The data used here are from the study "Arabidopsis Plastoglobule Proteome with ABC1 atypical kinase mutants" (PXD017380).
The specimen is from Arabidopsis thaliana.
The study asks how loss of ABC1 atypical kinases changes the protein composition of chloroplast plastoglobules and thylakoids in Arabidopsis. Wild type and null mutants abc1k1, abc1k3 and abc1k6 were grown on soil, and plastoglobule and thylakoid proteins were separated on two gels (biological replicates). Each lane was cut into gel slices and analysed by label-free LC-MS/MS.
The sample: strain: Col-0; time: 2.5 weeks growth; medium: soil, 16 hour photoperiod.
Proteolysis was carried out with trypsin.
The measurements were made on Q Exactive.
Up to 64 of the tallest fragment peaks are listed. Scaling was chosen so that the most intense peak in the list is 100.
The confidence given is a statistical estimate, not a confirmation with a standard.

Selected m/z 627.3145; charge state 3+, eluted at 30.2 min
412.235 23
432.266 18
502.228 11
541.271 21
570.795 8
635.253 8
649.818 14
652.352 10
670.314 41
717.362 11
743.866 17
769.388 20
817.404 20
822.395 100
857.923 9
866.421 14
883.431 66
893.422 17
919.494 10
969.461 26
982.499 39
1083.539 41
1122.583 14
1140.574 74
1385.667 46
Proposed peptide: FVFTSSAGTVNVEEHQK, probability 99%
Modifications: none
Molecular formula: C83H126N22O28
Calculated monoisotopic mass: 1878.9112 Da
Precursor error: +5.6 ppm
Share of listed intensity explained: 65%
Bonds covered: 12 of 16
Order not shown by the fragments: F1-V2, S6-A7, H15-K17
What each peak is:
412.24: y3
541.27: y4
670.31: y5
769.39: y6
883.43: y7
982.50: y8
1083.54: y9
1140.57: y10
570.80: y10++
649.82: y12++
1385.67: y13
743.87: y14++
817.40: y15++
857.92: y16-H2O++